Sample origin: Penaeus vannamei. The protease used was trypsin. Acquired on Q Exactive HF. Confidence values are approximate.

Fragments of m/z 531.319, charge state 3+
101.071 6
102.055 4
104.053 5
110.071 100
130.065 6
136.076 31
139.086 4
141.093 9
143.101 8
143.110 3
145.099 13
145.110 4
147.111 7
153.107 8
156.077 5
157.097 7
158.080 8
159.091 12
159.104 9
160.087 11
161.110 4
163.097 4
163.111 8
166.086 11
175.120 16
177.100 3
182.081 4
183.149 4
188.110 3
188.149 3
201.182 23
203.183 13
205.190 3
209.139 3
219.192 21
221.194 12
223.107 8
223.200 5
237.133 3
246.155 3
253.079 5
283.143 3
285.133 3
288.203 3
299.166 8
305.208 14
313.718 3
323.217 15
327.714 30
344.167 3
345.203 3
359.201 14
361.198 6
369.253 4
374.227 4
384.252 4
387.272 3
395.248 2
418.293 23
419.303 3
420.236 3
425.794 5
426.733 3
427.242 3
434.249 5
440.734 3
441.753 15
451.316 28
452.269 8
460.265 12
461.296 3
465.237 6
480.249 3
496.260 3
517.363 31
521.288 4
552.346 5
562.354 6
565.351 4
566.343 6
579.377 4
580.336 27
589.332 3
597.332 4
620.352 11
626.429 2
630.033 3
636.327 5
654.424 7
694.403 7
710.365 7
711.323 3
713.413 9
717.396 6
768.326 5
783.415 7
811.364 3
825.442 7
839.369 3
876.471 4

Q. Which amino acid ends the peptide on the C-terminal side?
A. Lysine (K).

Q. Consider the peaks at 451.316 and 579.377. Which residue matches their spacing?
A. It works out to 128.061, which fits glutamine (Q) (residue mass 128.059).

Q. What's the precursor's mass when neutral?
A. Neutral mass: 1590.935 Da; formula: (m/z − 1.00728) × 3.

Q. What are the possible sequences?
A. [iTRAQ8plex]-LVHIMDQK[iTRAQ8plex], 0.99

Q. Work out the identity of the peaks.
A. 101.071 [Q immonium]; 104.053 [M immonium]; 110.071 [H immonium]; 327.714 [b3(2+)]; 359.201 [y6(3+)]; 384.252 [b4(2+)]; 418.293 [b1]; 451.316 [y1]; 517.363 [b2]; 562.354 [y2-NH3]; 579.377 [y2]; 626.429 [a3]; 654.424 [b3]; 694.403 [y3]; 825.442 [y4]